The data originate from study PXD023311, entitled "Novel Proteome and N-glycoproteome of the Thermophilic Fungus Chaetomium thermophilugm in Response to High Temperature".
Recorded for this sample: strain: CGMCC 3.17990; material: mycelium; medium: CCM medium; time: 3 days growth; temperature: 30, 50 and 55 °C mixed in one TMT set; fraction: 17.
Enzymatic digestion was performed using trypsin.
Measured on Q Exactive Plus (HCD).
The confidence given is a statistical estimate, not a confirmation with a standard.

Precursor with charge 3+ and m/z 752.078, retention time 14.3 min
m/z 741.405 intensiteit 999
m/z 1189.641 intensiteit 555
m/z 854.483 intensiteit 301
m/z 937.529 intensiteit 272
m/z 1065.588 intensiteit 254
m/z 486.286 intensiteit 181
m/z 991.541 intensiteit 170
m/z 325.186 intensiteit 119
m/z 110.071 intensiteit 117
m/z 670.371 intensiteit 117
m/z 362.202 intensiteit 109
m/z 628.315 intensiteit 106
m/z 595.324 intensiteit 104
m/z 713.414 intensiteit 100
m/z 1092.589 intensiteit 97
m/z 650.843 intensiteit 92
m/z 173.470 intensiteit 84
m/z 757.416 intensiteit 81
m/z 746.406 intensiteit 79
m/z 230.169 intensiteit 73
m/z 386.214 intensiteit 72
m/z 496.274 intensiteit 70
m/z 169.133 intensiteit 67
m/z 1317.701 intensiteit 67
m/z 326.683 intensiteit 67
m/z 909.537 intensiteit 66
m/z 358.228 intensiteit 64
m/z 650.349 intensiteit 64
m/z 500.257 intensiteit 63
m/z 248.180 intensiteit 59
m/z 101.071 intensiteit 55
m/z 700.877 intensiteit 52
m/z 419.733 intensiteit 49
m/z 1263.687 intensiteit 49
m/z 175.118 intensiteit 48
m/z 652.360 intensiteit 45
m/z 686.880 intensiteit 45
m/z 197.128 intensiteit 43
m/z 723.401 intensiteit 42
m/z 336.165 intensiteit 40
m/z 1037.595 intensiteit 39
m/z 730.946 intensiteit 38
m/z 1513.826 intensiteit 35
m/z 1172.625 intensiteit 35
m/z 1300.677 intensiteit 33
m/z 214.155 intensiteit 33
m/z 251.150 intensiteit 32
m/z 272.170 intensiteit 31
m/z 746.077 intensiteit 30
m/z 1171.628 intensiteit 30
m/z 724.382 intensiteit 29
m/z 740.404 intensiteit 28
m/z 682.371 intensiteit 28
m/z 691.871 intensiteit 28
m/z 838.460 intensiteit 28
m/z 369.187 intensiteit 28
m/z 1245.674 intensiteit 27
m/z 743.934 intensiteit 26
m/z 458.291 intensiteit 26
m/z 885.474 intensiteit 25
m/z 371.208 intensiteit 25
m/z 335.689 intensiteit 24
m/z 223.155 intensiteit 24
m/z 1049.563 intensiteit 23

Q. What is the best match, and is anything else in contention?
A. (tmt)-QQPSAPVQPTHILQNPNR - 99%

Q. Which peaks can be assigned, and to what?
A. 101.071 (immonium Q); 110.071 (immonium H); 169.133 (PV-CO internal); 175.118 (y1); 197.128 (PV internal); 223.155 (HI-CO internal); 230.169 (tag ion); 251.150 (HI internal); 325.186 (PVQ internal); 336.165 (PTH internal); 358.228 (b1); 369.187 (y3-NH3); 386.214 (y3); 458.291 (a2); 486.286 (b2); 496.274 (y8^2); 500.257 (y4); 595.324 (y10^2); 628.315 (y5); 650.349 (y11-H2O^2); 650.843 (y11-NH3^2); 652.360 (b4-H2O); 670.371 (b4); 691.871 (b11-H2O^2); 700.877 (b11^2); 713.414 (a5); 723.401 (b5-H2O); 724.382 (b5-NH3); 741.405 (b5); 746.077 (prec-H2O^3); 746.406 (prec-NH3^3); 757.416 (b12^2); 838.460 (b6); 854.483 (y7); 909.537 (a7); 937.529 (b7); 991.541 (y8); 1037.595 (a8); 1065.588 (b8); 1092.589 (y9); 1171.628 (y10-H2O); 1172.625 (y10-NH3); 1189.641 (y10); 1245.674 (b10-H2O); 1263.687 (b10); 1300.677 (y11-NH3); 1317.701 (y11); 1513.826 (b12)

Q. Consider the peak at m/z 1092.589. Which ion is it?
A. m/z 1092.589: y9, the last 9 residues (THILQNPNR), charge 1+.

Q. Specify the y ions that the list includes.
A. y1, y3, y4, y5, y7, y8, y9, y10 and y11.